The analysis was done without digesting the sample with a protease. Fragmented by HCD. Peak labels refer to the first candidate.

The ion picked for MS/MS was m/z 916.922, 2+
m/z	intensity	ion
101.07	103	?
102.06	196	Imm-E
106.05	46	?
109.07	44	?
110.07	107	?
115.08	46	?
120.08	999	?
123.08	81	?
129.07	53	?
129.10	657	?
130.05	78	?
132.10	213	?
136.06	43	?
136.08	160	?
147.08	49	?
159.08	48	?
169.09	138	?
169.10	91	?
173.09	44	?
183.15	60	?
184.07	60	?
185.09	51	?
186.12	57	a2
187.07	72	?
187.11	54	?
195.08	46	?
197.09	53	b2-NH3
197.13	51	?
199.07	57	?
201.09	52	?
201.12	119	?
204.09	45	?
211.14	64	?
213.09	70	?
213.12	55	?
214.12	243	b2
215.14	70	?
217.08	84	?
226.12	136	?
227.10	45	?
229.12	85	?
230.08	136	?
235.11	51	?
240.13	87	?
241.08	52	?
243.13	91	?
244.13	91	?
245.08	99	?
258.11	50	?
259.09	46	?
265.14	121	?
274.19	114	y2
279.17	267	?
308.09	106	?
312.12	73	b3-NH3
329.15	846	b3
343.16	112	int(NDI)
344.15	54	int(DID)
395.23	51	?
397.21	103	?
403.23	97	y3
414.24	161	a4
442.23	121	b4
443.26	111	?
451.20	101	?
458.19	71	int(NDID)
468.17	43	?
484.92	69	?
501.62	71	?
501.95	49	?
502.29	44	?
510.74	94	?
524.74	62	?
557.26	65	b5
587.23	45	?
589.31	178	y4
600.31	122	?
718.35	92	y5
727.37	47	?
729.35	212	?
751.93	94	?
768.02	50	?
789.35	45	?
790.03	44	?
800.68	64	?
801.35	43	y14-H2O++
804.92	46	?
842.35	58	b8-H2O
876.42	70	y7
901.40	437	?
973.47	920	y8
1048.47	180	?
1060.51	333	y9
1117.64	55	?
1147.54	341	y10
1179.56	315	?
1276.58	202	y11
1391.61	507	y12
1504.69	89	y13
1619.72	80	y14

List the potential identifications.
1) VNDIDESSPGTEWERV [confident]

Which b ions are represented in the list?
b2, b3, b4 and b5.

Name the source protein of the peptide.
Clathrin light chain A (Clta, O08585), residues 186 to 201.

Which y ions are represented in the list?
y2, y3, y4, y5, y7, y8, y9, y10, y11, y12, y13 and y14.